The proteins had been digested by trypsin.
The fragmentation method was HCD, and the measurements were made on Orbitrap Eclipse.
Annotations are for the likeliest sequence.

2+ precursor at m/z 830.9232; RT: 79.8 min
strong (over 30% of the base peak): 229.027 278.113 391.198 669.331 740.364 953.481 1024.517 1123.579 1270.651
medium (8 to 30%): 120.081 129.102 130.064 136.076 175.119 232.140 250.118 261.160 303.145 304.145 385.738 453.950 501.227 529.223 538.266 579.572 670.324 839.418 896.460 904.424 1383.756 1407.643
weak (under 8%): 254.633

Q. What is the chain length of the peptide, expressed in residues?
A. 17 residues in total.

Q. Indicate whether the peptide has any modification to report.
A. Modifications to report: none.

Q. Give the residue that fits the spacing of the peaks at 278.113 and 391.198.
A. The spacing comes out at 113.085. That corresponds to leucine or isoleucine (L/I), residue mass 113.084.

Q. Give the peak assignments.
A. 175.12 = y1+ +R, 232.14 = y2+ +G, 669.33 = y7+, 740.36 = y8+ +A, 896.46 = y10+ +GV, 953.48 = y11+ +G, 1024.52 = y12+ +A, 1123.58 = y13+ +V, 1270.65 = y14+ +F, 278.11 = b2+ +NY, 391.20 = b3+ +L, 538.27 = b4+ +F, 250.12 = a2+, 261.16 = internal LF, 120.08 = F immonium, 136.08 = Y immonium

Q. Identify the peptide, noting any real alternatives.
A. NYLFVAGGVAPAGPDGR, probability 99%

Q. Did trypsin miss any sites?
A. Missed sites: 0.